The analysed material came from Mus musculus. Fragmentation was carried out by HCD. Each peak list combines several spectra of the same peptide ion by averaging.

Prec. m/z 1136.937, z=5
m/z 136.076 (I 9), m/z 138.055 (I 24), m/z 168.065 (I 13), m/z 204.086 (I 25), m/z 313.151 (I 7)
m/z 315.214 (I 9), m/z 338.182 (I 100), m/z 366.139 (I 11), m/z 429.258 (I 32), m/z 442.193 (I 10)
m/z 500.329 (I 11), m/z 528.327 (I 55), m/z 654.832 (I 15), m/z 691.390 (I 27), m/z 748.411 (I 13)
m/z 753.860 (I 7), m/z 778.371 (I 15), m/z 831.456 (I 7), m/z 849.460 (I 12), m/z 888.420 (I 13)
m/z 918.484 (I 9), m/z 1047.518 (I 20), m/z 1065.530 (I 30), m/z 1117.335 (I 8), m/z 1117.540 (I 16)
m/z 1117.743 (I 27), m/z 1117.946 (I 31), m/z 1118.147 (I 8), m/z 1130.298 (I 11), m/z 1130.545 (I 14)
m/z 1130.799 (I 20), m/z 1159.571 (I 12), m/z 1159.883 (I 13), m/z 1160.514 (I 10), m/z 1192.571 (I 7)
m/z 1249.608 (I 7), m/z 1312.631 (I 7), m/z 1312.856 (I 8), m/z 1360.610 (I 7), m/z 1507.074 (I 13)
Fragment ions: [(338.182, "y2"), (778.371, "y6"), (654.832, "y9^2+"), (315.214, "b2"), (429.258, "b3"), (528.327, "b4"), (691.390, "b5"), (748.411, "b6"), (849.460, "b7"), (1065.530, "b9"), (1249.608, "b11"), (831.456, "b7-H2O"), (918.484, "b8-H2O"), (1047.518, "b9-H2O"), (500.329, "a4"), (1117.335, "p-H3PO4^5+"), (313.151, "PSQ internal"), (442.193, "EPSQ internal"), (136.076, "imm. Y"), (1117.540, "p-H3PO4^5+ M+1"), (1117.743, "p-H3PO4^5+ M+2"), (1117.946, "p-H3PO4^5+ M+3")]
Call: (+144.10)-AVNVYGTSEPSQESELTAVGEK(+144.10)PEEPK(+144.10)DEVEVS(+79.97)DDDEK(+144.10)EPEVDYR
ID confidence: 40%
Close rivals: (+144.10)-AVNVYGTSEPSQES(+79.97)ELTAVGEK(+144.10)PEEPK(+144.10)DEVEVSDDDEK(+144.10)EPEVDYR - 30%; (+144.10)-AVNVYGTSEPSQESELT(+79.97)AVGEK(+144.10)PEEPK(+144.10)DEVEVSDDDEK(+144.10)EPEVDYR - 15%; (+144.10)-AVNVYGTSEPS(+79.97)QESELTAVGEK(+144.10)PEEPK(+144.10)DEVEVSDDDEK(+144.10)EPEVDYR - 5%
The peaks do not settle the modification site.